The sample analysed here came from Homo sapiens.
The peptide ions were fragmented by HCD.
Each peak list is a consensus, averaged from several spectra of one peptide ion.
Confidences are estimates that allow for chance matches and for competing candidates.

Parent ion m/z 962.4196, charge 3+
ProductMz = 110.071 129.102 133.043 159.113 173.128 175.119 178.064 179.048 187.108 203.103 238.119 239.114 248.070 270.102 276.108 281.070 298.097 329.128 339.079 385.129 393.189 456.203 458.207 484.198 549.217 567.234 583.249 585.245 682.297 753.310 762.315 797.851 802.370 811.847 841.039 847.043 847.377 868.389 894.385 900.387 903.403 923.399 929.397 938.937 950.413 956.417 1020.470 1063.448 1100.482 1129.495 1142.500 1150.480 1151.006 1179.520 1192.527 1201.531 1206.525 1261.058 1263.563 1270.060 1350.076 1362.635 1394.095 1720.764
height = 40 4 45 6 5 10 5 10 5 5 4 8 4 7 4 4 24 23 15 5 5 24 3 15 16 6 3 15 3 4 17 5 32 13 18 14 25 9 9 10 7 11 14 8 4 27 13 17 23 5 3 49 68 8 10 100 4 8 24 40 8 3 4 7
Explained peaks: 179.05 (y1 +C[+57.0215]); 339.08 (y2 +C[+57.0215]); 549.22 (y4 +PL); 802.37 (y6 +PR); 1063.45 (y8 +TC[+57.0215]); 1150.48 (y9 +S); 1263.56 (y10 +I); 1362.64 (y11 +V); 1720.76 (y14 +PTC[+57.0215]); 938.94 (y15++ +R); 1020.47 (y16++ +Y); 1100.48 (y17++ +C[+57.0215]); 1151.01 (y18++ +T); 1201.53 (y19++ +T); 1270.06 (y20++ +H); 847.04 (y20+++); 1350.08 (y21++ +C[+57.0215]); 900.39 (y21+++); 929.40 (y22+++ +S); 187.11 (b2 +VS); 484.20 (b4 +C[+57.0215]H); 585.25 (b5 +T); 583.25 (b9++); 682.30 (b11++ +PT); 762.32 (b12++ +C[+57.0215]); 811.85 (b13++ +V); 868.39 (b14++ +I); 1142.50 (y18-NH3++); 1192.53 (y19-H2O++); 1261.06 (y20-H2O++); 329.13 (b3-H2O); 567.23 (b5-H2O); 753.31 (b12-H2O++); 159.11 (a2); 456.20 (a4); 956.42 (precursor-H2O+++); 203.10 (int TT); 239.11 (int HT); 248.07 (int SC[+57.0215]); 270.10 (int C[+57.0215]H-CO); 298.10 (int C[+57.0215]H); 385.13 (int SC[+57.0215]H); 458.21 (int PTC[+57.0215]V); 110.07 (immonium H); 133.04 (immonium C(cam)); 847.38 (y20+++ M+1)
Matches: {"VSC[+57.0215]HTTC[+57.0215]YRPTC[+57.0215]VISTC[+57.0215]PRPLC[+57.0215]C[+57.0215]": "99%"}
PTMs: carbamidomethylation on C3, carbamidomethylation on C7, carbamidomethylation on C12, carbamidomethylation on C17, carbamidomethylation on C22 and carbamidomethylation on C23; Formula: C116H189N37O37S6; Calculated mass: 2884.2369 Da; Intensity explained: 88%; Bond coverage: 18 of 22; Residues the ladder does not order: P10-T11, T16-C17, P18-R19, P20-L21